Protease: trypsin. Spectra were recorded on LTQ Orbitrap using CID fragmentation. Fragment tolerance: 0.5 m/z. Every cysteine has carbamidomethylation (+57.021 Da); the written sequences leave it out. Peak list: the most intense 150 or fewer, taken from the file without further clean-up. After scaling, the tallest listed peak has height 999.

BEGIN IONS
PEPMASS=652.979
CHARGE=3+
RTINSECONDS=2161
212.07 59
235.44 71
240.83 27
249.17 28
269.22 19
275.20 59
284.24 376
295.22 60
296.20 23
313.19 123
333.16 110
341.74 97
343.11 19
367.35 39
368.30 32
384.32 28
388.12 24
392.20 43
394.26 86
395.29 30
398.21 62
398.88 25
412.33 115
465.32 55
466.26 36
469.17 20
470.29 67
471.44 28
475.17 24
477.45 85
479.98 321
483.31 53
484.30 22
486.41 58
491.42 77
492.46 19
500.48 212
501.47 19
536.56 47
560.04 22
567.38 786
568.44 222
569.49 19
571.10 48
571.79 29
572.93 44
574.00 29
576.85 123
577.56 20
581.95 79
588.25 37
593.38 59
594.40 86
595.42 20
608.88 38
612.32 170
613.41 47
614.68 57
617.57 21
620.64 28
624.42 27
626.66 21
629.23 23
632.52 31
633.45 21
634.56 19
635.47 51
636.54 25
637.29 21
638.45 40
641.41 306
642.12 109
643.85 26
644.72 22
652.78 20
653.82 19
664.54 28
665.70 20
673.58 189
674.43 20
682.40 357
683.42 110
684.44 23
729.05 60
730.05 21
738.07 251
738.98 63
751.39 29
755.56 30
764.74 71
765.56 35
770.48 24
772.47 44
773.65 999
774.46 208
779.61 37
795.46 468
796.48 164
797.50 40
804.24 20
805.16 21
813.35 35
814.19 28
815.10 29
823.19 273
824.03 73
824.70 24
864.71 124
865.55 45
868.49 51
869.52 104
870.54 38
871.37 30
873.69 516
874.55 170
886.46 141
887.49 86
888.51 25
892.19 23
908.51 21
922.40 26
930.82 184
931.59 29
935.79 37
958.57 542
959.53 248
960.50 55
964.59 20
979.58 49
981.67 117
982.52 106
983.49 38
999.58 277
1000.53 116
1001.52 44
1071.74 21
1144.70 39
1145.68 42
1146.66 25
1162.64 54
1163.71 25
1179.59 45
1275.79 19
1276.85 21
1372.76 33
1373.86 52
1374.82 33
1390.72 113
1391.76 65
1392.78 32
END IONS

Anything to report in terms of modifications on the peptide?
No, there is none to report.

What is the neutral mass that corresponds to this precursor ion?
1955.915 Da, obtained as 3 × (m/z − 1.00728).

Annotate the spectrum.
212.07: b2, 284.24: y5++, 295.22: b3-H2O, 313.19: b3, 333.16: y3, 341.74: y6++, 394.26: b4-H2O, 412.33: b4, 465.32: b5-H2O, 470.29: y4, 471.44: y4 iso1, 479.98: y8++, 483.31: b5, 484.30: b5 iso1, 500.48: b9++, 567.38: y5, 568.44: y5 iso1, 593.38: y10++, 594.40: b6-H2O, 595.42: b6-H2O iso1, 612.32: b6, 613.41: b6 iso1, 673.58: y11++, 682.40: y6, 683.42: y6 iso1, 738.07: y12++, 772.47: b7, 773.65: y13++, 795.46: y7, 796.48: y7 iso1, 823.19: y14++, 864.71: y15-H2O++, 873.69: y15++, 886.46: b8, 887.49: b8 iso1, 930.82: y16++, 958.57: y8, 959.53: y8 iso1, 999.58: b9, 1000.53: b9 iso1, 1162.64: b10, 1163.71: b10 iso1, 1390.72: b12, 1391.76: b12 iso1

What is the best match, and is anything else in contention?
  PNTVAECNIYLDPHSAR 99%

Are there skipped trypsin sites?
Zero.

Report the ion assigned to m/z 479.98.
m/z: 479.98 | Ion: y8++ | Description: the last 8 residues (YLDPHSAR), charge 2+